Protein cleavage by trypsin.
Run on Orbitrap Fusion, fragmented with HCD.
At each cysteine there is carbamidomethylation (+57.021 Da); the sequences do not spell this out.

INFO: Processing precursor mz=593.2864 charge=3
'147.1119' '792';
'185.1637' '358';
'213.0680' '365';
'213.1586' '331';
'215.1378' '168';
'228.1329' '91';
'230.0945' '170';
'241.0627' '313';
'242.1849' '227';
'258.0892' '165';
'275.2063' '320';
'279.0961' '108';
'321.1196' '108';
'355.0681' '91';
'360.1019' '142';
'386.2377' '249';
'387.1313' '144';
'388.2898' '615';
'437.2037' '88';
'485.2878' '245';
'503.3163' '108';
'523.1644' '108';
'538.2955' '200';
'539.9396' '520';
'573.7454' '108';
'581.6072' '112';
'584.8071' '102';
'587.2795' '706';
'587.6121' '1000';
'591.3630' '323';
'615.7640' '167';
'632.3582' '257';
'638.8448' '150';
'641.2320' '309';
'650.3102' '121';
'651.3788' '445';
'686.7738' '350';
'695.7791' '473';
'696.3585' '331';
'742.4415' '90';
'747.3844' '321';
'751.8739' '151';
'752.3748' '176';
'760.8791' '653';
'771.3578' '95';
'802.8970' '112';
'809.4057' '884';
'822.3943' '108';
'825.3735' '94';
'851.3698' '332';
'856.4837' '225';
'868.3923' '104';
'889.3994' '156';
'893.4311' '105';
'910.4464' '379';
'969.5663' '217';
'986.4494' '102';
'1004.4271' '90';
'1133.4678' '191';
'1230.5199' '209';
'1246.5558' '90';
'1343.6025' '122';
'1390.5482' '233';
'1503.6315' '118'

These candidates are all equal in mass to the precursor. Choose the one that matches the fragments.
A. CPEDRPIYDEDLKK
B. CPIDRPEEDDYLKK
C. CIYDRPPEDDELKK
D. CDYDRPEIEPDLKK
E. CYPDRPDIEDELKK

Answer: A

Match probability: 99%
Assigned peaks:
| m/z | ion |
|---|---|
| 587.6121 | p-NH3+++ |
| 809.4057 | y13++ |
| 147.1119 | y1 |
| 587.2795 | p-H2O+++ |
| 760.8791 | y12++ |
| 388.2898 | y3 |
| 539.9396 | y13+++ |
| 695.7791 | b11++ |
| 910.4464 | y7 |
| 686.7738 | b11-H2O++ |
| 851.3698 | b7-NH3 |
| 696.3585 | y11++ |
| 747.3844 | y6 |
| 275.2063 | y2 |
| 641.2320 | b5-NH3 |
| 632.3582 | y5 |
| 1390.5482 | b11 |
| 242.1849 | int(LK) |
| 752.3748 | y12-H2O++ isotope |
| 230.0945 | a2 |
| 258.0892 | b2 |
| 751.8739 | y12-H2O++ |
| 638.8448 | y10++ |
| 387.1313 | b3 |
| 360.1019 | int(DED) |
| 1503.6315 | b12 |
| 523.1644 | int(YDED) |
| 503.3163 | y4 |
| 321.1196 | b5-NH3++ |
| 279.0961 | int(YD) |
| 573.7454 | b9++ |
| 868.3923 | b7 |